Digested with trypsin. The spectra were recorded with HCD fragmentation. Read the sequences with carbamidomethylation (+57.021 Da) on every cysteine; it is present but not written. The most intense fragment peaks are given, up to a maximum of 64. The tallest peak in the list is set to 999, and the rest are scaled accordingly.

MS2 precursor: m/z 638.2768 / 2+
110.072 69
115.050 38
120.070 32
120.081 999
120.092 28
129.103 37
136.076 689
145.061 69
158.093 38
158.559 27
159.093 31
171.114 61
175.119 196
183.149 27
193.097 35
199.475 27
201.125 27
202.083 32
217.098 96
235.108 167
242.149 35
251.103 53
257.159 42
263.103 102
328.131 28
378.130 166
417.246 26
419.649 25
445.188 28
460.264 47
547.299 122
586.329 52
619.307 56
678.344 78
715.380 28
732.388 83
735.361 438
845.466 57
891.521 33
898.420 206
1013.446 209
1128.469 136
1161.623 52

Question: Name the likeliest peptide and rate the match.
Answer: FDDYGMSWVR
Confidence: 0.99
Next best: n/a

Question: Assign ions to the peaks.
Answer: 120.081 = imm F; 136.076 = imm Y; 158.093 = y1-NH3; 159.093 = imm W; 175.119 = y1; 235.108 = a2; 257.159 = y2-NH3; 263.103 = b2; 378.130 = b3; 460.264 = y3; 547.299 = y4; 678.344 = y5; 735.361 = y6; 898.420 = y7; 1013.446 = y8; 1128.469 = y9

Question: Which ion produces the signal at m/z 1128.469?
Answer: m/z 1128.469, ion y9, the last 9 residues (DDYGMSWVR), charge 1+.

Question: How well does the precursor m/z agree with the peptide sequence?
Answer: theoretical_mz=638.2768; error=0.0 ppm.